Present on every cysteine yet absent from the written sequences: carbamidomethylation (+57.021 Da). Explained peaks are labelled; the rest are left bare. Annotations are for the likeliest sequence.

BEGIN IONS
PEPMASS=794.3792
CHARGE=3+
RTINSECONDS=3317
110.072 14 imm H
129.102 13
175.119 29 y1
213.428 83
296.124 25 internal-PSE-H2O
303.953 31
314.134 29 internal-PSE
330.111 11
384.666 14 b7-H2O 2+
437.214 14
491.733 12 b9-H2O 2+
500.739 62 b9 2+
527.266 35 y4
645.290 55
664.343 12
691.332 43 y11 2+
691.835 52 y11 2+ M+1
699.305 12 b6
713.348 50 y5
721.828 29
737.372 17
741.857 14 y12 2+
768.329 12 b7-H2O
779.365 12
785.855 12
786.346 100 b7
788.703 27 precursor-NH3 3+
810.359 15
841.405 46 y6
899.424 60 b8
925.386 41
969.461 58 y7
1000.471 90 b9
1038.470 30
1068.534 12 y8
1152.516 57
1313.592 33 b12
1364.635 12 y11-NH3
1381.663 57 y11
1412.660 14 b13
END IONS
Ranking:
1. RPSDENSITPSEVQQWTNHR - 99%
Molecular formula: C99H153N33O36
Calculated mass: 2380.1156 Da
Mass error: +0.1 ppm
Bond coverage: 10 of 19
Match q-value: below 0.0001
From protein: Liprin-beta-1 (Ppfibp1, Q8C8U0)
Taxon: Mus musculus

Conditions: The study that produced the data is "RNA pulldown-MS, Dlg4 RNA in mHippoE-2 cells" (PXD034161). This sample is of Mus musculus origin. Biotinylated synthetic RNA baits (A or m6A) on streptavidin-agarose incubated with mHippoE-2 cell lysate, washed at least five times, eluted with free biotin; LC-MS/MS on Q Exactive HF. Proteolysis: trypsin. MS/MS acquired on Q Exactive HF.